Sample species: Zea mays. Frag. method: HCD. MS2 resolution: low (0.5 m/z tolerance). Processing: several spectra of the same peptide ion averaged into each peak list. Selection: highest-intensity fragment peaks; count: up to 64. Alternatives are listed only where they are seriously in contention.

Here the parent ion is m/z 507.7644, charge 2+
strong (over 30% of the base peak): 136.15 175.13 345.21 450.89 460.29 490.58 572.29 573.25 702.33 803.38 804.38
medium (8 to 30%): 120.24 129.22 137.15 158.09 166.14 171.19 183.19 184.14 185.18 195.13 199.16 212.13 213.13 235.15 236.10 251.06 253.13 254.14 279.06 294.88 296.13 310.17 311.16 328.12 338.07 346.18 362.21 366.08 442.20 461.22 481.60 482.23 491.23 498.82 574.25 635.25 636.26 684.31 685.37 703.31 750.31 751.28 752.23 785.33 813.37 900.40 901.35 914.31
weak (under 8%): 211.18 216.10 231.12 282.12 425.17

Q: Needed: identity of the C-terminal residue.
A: Arginine [R].

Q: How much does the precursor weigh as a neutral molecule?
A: Subtract 1.00728 from the m/z and multiply the result by 2: 1013.514 Da.

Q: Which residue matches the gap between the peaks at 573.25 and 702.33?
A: The peaks are 129.08 apart, matching glutamate (E) with residue mass 129.04.

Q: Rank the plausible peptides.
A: NPTELDGLR (confidence 99%)

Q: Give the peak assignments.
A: 345.21 (y3), 573.25 (y5), 460.29 (y4), 702.33 (y6), 803.38 (y7), 450.89 (y8++), 175.13 (y1), 804.38 (y7 13C), 195.13 (b2-NH3), 703.31 (y6 13C), 574.25 (y5 13C), 684.31 (y6-H2O), 212.13 (b2), 498.82 (precursor-H2O++), 461.22 (y4 13C), 900.40 (y8), 184.14 (a2), 442.20 (b4), 901.35 (y8 13C), 158.09 (y1-NH3), 231.12 (y4++), 425.17 (b4-NH3)